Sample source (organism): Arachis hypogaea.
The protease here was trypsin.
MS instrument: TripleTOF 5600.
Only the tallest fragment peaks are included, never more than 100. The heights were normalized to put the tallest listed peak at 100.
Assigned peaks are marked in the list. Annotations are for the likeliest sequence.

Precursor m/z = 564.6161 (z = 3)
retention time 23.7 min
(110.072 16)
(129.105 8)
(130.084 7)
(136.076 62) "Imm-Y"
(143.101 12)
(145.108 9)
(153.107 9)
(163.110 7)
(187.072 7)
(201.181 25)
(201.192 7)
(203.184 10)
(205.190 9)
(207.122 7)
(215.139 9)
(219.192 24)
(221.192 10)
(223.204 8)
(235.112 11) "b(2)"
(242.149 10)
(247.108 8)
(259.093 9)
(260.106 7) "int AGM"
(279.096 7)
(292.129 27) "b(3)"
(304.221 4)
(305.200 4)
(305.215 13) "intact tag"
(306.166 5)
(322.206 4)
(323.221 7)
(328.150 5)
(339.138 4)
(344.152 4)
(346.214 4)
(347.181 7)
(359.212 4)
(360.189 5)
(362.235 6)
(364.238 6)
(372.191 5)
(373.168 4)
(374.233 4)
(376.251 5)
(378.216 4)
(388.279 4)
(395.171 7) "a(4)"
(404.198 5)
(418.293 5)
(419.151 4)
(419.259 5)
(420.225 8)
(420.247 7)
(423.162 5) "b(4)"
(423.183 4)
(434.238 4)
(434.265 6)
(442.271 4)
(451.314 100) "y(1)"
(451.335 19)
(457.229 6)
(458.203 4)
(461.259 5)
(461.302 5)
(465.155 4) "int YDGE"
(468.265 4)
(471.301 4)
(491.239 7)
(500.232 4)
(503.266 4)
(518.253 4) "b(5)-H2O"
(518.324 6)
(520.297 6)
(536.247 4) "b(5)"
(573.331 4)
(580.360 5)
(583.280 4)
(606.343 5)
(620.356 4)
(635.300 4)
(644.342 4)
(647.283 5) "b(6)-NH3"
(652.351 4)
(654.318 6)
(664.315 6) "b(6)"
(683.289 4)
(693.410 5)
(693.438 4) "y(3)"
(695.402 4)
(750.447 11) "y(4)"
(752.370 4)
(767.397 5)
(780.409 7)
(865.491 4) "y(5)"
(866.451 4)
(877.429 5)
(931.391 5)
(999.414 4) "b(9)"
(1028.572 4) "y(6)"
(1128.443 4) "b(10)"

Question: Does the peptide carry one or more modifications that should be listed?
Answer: Yes, it bears an iTRAQ 8-plex tag on K12.

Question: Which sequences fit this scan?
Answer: {"YAGMLQYDGELK[+304.2054]": "99%"}

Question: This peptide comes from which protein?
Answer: 2,3-bisphosphoglycerate-independent phosphoglycerate mutase (Ahy_A04g018609, A0A445DE35), residues 316 to 327; number of other genes with the same peptide: 1.

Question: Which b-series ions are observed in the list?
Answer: b2, b3, b4, b5, b6, b9 and b10.

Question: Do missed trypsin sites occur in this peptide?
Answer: Count: 0.